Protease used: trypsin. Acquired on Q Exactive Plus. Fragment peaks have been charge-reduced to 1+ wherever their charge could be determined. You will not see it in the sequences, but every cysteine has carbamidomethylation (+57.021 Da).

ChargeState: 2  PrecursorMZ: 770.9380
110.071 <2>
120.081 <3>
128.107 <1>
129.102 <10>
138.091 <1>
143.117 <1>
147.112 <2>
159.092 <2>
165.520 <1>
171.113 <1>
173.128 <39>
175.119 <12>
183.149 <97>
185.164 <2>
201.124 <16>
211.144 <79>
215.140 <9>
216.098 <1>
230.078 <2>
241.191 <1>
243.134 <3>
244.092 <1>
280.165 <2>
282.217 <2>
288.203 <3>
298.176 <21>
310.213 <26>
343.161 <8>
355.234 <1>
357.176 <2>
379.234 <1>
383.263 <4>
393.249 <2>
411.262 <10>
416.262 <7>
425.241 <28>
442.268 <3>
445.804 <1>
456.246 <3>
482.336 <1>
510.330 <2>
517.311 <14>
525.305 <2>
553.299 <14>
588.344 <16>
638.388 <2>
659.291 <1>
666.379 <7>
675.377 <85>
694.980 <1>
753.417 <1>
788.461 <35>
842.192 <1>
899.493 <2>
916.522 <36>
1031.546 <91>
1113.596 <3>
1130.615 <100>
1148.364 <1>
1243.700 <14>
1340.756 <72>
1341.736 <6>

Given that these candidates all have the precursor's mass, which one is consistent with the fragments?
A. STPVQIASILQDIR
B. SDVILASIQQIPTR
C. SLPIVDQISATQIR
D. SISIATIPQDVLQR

Option C.

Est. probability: 0.99
Explained peaks:
173.128 → a2
175.119 → y1
183.149 → internal LP-CO
201.124 → b2
211.144 → internal LP
216.098 → internal DQ-CO
244.092 → internal DQ
280.165 → b3-H2O
288.203 → y2
298.176 → b3
310.213 → internal PIV
343.161 → internal VDQ
357.176 → internal DQI
383.263 → a4
393.249 → b4-H2O
411.262 → b4
416.262 → y3
425.241 → internal PIVD
456.246 → internal IVDQ
482.336 → a5
510.330 → b5
517.311 → y4
553.299 → internal PIVDQ
588.344 → y5
666.379 → internal PIVDQI
675.377 → y6
753.417 → b7
788.461 → y7
899.493 → y8-NH3
916.522 → y8
1031.546 → y9
1113.596 → y10-NH3
1130.615 → y10
1243.700 → y11
1340.756 → y12